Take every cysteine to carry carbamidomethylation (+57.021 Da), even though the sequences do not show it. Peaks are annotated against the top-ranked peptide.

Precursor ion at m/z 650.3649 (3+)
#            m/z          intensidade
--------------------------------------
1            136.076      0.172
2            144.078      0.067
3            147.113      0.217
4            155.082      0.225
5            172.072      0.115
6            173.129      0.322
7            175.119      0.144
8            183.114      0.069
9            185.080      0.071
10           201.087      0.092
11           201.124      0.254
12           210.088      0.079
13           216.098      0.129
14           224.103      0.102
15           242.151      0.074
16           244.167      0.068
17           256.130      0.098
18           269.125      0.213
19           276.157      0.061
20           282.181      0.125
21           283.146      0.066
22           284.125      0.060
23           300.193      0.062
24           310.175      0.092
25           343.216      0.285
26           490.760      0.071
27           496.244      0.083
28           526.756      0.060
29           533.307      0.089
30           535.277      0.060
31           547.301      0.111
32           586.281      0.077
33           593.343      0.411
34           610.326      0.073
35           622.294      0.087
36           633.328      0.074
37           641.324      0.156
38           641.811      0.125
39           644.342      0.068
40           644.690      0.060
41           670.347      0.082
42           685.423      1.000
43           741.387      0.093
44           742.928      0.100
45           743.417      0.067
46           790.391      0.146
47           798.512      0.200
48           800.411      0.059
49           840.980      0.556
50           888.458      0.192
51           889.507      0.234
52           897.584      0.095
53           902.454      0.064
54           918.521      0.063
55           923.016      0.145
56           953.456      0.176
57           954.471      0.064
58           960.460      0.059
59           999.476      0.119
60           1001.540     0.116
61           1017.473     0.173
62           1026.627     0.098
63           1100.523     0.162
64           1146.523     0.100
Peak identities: y1 +K (147.113), y7 (685.423), y7++ (343.216), y8 +L (798.512), y9 +V (897.584), y10 +E (1026.627), y14++ (742.928), y16++ +PV (840.980), y17++ +P (889.507), y17+++ (593.343), b2 +NG (172.072), b3 +P (269.125), b10++ (526.756), a2 (144.078), precursor-NH3+++ (644.690), LPA internal (282.181), PPVSD internal (496.244)
Matches: {"NGPPVSDQKEVLPAGVTIK": "90%"}
Mods: none
Elemental formula: C86H145N23O28
Error: +5.1 ppm
Bonds covered: 8 of 18
Taxon: Homo sapiens
Measured neutral mass: 1948.073 Da
Order not shown by the fragments: N1-G2, P4-V5, S6-K9, P13-I18

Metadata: Sample: Homo sapiens. Sample conditions: material: glioblastoma cell line cells. Fragmentation mode: HCD.